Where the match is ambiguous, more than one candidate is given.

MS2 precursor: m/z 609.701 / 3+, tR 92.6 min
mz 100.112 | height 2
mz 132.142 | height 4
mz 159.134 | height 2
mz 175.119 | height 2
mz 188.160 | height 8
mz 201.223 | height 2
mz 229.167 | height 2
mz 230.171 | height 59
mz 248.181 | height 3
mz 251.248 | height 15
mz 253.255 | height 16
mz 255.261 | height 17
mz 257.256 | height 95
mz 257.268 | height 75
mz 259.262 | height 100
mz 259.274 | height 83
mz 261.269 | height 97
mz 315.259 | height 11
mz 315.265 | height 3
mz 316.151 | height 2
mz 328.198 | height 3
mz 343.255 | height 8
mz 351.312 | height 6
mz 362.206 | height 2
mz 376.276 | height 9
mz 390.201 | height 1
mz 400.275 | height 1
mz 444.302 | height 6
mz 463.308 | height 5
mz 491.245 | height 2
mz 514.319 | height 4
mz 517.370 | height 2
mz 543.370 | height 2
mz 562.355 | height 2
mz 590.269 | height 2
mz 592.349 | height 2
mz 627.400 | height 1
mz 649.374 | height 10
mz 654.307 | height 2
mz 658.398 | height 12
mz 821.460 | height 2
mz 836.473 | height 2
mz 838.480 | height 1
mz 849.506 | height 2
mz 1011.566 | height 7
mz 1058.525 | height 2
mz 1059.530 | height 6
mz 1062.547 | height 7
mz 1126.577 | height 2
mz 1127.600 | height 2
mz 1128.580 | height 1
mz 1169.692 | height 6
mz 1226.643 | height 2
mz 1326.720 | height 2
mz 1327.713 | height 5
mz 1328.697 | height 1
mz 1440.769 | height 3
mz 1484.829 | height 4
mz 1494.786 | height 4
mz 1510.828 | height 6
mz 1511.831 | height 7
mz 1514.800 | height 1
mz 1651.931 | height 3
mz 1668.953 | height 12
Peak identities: 376.276 is y1 +K(+229.16), 463.308 is y2 +S, 592.349 is y3 +E, 649.374 is y4 +G, 1169.692 is y6 +YK(+229.16), 1484.829 is y9 +TVD, 343.255 is b1 +(+229.16)-I, 444.302 is b2 +T, 543.370 is b3 +V, 658.398 is b4 +D, 821.460 is b5 +Y, 315.259 is a1, 230.171 is cleaved tag
Likeliest peptide: (+229.16)-ITVDYK(+229.16)GESK(+229.16) (0.90)
Modifications: a TMT 6/10/11-plex tag on the N-terminus, a TMT 6/10/11-plex tag on K6 and a TMT 6/10/11-plex tag on K10 | Chemical formula: C74[13C]12H142N15[15N]3O24 | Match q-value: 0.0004 | Species: Mytilus galloprovincialis

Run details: The sample analysed here came from Mytilus galloprovincialis. Experimental condition: material: oocytes; multiplexed conditions: seawater control, DMSO 1.5 M, ethylene glycol 1.5 M, each cryoprotectant with flash freezing or monitored slow freezing; fraction: 6. The proteins had been digested by trypsin. Recorded on LTQ Orbitrap Elite.